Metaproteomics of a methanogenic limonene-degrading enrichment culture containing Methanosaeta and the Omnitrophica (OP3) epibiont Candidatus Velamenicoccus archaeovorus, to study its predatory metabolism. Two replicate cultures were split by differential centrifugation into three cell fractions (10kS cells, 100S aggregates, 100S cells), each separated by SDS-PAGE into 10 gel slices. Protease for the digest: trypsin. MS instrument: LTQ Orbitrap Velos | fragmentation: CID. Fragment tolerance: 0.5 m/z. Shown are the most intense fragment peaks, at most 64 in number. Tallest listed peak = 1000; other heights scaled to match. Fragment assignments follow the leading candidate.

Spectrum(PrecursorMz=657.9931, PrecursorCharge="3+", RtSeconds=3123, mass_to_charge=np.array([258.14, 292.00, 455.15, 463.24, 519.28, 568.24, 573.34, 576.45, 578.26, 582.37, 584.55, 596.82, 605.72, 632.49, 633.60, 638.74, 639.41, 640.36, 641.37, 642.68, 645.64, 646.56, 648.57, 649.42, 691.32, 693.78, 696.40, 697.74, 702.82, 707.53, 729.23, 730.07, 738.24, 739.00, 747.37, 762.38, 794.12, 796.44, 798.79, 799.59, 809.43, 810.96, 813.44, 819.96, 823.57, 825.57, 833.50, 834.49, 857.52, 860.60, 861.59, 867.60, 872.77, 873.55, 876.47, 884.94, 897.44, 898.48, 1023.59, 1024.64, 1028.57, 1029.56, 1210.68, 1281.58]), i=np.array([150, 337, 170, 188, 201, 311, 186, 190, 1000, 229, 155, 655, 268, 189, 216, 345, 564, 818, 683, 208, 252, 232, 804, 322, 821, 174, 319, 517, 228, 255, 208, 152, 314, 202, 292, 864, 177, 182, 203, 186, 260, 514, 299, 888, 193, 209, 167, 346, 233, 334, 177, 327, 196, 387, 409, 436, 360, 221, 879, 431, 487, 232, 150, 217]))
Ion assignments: y5 = 463.24, y6 = 578.26, y7 = 691.32, y8 = 762.38, y9 = 833.50, y12++ = 582.37, y13++ = 638.74, y14++ = 702.82, y15++ = 738.24, y16++ = 819.96, y17++ = 876.47, b5 = 568.24, b6 = 696.40, b7 = 809.43, b11 = 1210.68, b11++ = 605.72, b12 = 1281.58, b13++ = 697.74, b15++ = 798.79, b16++ = 834.49, b17++ = 884.94, y12-H2O++ = 573.34, b11-H2O++ = 596.82, b12-H2O++ = 632.49, b16-H2O++ = 825.57
Peptide matches:
#1 GYIYAQINESAALDSATGK [99%]
Chemical formula: C86H134N22O31
Calculated mass: 1970.9585 Da
Mass error: -0.5 ppm
Observed mass: 1970.957 Da
Residues whose order the peaks leave open: G1-Y2, N8-S10, G18-K19